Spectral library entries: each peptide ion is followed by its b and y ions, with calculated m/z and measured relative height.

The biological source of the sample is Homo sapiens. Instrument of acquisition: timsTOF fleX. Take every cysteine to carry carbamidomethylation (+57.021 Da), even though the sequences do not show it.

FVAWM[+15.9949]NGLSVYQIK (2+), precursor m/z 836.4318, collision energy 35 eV
247.1441  8335 <b2>
318.1812  7778 <b3>
388.2554  8193 <y3>
504.2605  7778 <b4>
551.3188  10000 <y4>
650.3872  5835 <y5>
651.2960  6387 <b5>
737.4192  5693 <y6>
822.3604  6807 <b7>
850.5033  3193 <y7>
907.5247  4167 <y8>
935.4444  5000 <b8>
1021.5677  6250 <y9>
1121.5448  2917 <b10>
1168.6030  6250 <y10>
1284.6082  2778 <b11>
1354.6824  7915 <y11>
1425.7195  1389 <y12>

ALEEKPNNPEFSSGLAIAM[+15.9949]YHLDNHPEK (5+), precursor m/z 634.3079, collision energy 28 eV
373.2082  3923 <y3>
443.2137  3462 <b4>
561.7749  6001 <b10++>
576.7753  5693 <y9++>
624.3100  4768 <y5>
635.3091  6001 <b11++>
650.2930  2384 <y10++>
678.8251  4614 <b12++>
685.8115  10000 <y11++>
739.3369  2384 <y6>
742.3536  4460 <y12++>
750.8519  3462 <b14++>
777.8721  7539 <y13++>
782.4043  2615 <b7>
834.4141  3845 <y14++>
852.4210  2539 <y7>
862.9249  5308 <y15++>
896.4472  692 <b8>
989.4799  3691 <y8>
1008.4908  2307 <b19++>
1023.4911  6001 <y18++>
1122.5426  3230 <b10>

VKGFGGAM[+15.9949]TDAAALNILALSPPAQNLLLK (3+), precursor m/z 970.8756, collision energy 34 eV
497.3082  5884 <y9++>
597.3663  5146 <y11++>
632.8848  4780 <y12++>
653.8267  3970 <b14++>
710.8481  1617 <b15++>
728.4665  735 <y6>
745.9689  3750 <y14++>
764.3760  735 <b8>
767.3901  5366 <b16++>
823.9322  6543 <b17++>
859.4507  10000 <b18++>
915.9927  6914 <b19++>
959.5088  6250 <b20++>
993.6091  6250 <y9>
1080.6411  3604 <y10>
1193.5619  1471 <b13>
1193.7252  6250 <y11>
1264.7623  2942 <y12>
1306.6460  3162 <b14>
1326.2150  2206 <b27++>
1377.8464  2354 <y13>

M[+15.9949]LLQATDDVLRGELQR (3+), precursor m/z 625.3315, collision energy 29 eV
261.1267  3384 <b2>
374.2108  4255 <b3>
416.2616  2563 <y3>
485.7932  3743 <y8++>
543.3067  4819 <y9++>
573.3065  1897 <b5>
600.8202  2769 <y10++>
602.3256  2666 <y5>
651.3441  3538 <y11++>
674.3542  1077 <b6>
686.8626  5947 <y12++>
750.8919  6206 <y13++>
789.3811  1230 <b7>
807.4339  10000 <y14++>
863.9760  2051 <y15++>

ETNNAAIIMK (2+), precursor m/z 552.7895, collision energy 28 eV
504.3214  8730 <y4>
530.2205  10000 <b5>
575.3585  3174 <y5>
646.3956  7300 <y6>
714.3417  4761 <b7>
760.4386  3967 <y7>
827.4258  4761 <b8>
874.4815  6665 <y8>
958.4662  8096 <b9>
975.5292  7461 <y9>

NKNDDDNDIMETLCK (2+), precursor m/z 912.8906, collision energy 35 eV
472.2150  6733 <b4>
521.2752  9590 <y4>
587.2420  9390 <b5>
650.3178  9590 <y5>
1044.4229  10000 <b9>
1304.5060  3674 <b11>

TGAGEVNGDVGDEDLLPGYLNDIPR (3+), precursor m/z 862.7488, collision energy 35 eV
385.2558  2515 <y3>
500.2827  2883 <y4>
515.2460  613 <b6>
522.7773  10000 <y9++>
579.3193  3496 <y10++>
614.3256  2761 <y5>
629.2889  2700 <b7>
693.3748  4602 <y12++>
727.4097  4172 <y6>
801.3373  3682 <b9>
890.4730  552 <y7>
900.4058  2639 <b10>
947.4945  2761 <y8>
957.4272  3804 <b11>
1044.5472  3682 <y9>
1072.4541  798 <b12>
1157.6313  798 <y10>
1316.5237  2025 <b14>
1429.6078  3374 <b15>
1542.6918  613 <b16>

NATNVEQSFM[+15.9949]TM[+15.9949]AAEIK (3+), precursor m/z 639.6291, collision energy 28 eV
260.1969  5703 <y2>
460.2766  6143 <y4>
463.7197  2368 <y8++>
500.2463  3684 <b5>
531.3137  7192 <y5>
537.2539  7280 <y9++>
580.7700  1053 <y10++>
644.7993  7017 <y11++>
678.3491  3333 <y6>
709.3206  6313 <y12++>
757.3475  2983 <b7>
758.8547  4824 <y13++>
779.3968  5439 <y7>
815.8762  9561 <y14++>
844.3795  1842 <b8>
866.4000  7017 <y15++>
901.9186  5439 <y16++>
926.4322  10000 <y8>
1073.5006  4473 <y9>
1138.4834  2106 <b10>
1160.5326  2720 <y10>
1288.5912  2808 <y11>

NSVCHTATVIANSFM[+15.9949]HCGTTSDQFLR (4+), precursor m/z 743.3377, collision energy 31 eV
433.7220  10000 <y7++>
435.2714  2869 <y3>
436.1900  6030 <b8++>
485.7242  7354 <b9++>
542.2662  9780 <b10++>
563.3300  3235 <y4>
577.7848  4412 <b11++>
634.8062  3235 <b12++>
678.3569  2059 <y5>
699.2879  6763 <b6>
734.8190  2059 <y12++>
765.3890  3970 <y6>
770.3250  3823 <b7>
808.3532  5146 <y13++>
851.8693  3457 <y14++>
866.4366  3677 <y7>
871.3727  3457 <b8>
908.8907  4192 <y15++>
944.4092  6470 <y16++>
967.4843  2646 <y8>
970.4411  4192 <b9>
1000.9513  3970 <y17++>
1002.4297  3457 <b18++>
1024.5059  3750 <y9>
1050.4855  1617 <y18++>
1083.5251  3235 <b10>
1136.5280  2793 <y20++>
1184.5365  1103 <y10>
1204.5068  662 <b22++>

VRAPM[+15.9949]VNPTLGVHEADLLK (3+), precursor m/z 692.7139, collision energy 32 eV
571.3021  7998 <b5>
670.3705  6768 <b6>
688.3876  7383 <y6>
794.9169  9844 <b15++>
825.4465  6768 <y7>
852.4303  10000 <b16++>
981.5364  3230 <y9>
982.5139  7847 <b9>
1094.6205  6309 <y10>

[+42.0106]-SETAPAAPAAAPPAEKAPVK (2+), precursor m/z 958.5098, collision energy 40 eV
360.1401  2715 <b3>
431.1772  5801 <b4>
528.2300  7285 <b5>
542.3661  5928 <y5>
599.2672  5928 <b6>
670.3043  10000 <b7>
936.5513  10000 <y9>
1246.7155  4814 <y13>
1388.7897  3950 <y15>

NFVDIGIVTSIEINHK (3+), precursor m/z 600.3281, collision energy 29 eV
262.1186  6528 <b2>
471.2562  9082 <y8++>
520.7904  6836 <y9++>
589.2980  2245 <b5>
605.8431  10000 <y11++>
640.3413  8164 <y5>
646.3195  4592 <b6>
662.3852  6631 <y12++>
719.8986  3164 <y13++>
753.4254  5410 <y6>
759.4036  4897 <b7>
769.4329  4695 <y14++>
840.4574  6431 <y7>
858.4720  4082 <b8>
941.5051  3164 <y8>
1040.5735  7651 <y9>

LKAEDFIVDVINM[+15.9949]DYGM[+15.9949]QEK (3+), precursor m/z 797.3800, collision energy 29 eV
565.8082  9224 <b10++>
574.2233  6665 <y9++>
608.2708  8442 <y5>
622.3503  8223 <b11++>
630.7654  8223 <y10++>
679.3718  10000 <b12++>
704.3614  2222 <b6>
737.8130  2778 <y12++>
752.8895  6890 <b13++>
771.3342  5444 <y6>
787.3473  6445 <y13++>
810.4029  8887 <b14++>
817.4454  5332 <b7>
843.8893  5444 <y14++>
886.3611  7109 <y7>
916.5139  3889 <b8>
920.4453  5669 <b16++>
1031.5408  2556 <b9>
1033.3965  5332 <y8>
1057.9923  5669 <b18++>
1130.6093  2666 <b10>
1139.0243  4666 <y19++>
1147.4395  8223 <y9>
1243.6932  2333 <b11>
1260.5236  6665 <y10>